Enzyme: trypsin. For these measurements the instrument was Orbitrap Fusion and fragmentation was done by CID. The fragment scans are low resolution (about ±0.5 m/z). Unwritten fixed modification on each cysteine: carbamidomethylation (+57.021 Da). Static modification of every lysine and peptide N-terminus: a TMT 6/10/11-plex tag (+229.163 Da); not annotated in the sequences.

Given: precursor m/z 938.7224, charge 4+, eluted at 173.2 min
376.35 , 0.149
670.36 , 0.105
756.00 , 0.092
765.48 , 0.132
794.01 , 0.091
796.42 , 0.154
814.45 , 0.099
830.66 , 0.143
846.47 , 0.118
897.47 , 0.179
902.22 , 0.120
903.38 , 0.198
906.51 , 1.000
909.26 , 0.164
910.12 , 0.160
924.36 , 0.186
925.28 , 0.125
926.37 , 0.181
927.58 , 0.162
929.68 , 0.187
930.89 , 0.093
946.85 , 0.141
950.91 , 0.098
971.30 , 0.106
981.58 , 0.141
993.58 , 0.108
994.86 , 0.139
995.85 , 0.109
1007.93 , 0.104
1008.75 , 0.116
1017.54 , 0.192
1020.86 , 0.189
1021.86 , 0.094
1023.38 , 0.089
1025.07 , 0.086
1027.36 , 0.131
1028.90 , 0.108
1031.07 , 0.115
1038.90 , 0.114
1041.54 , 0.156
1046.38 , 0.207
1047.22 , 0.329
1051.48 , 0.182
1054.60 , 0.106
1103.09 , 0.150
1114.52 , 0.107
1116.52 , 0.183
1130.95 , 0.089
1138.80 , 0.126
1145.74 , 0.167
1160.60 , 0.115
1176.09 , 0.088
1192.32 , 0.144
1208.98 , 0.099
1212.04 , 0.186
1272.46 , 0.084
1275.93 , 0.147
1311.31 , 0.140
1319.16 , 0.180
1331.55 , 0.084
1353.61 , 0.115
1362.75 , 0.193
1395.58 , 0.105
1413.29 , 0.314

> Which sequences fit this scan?
AIGQAGSLTSSEDTLTVVTADHSHVFTFGGYTPR (prob. 99%)

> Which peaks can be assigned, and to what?
- y15²⁺, 846.47
- y20²⁺, 1103.09
- y23²⁺, 1275.93
- y24²⁺, 1319.16
- y25²⁺, 1362.75
- y26²⁺, 1413.29
- b5, 670.36
- b7, 814.45
- b12, 1331.55
- b19²⁺, 1031.07
- b7-H2O, 796.42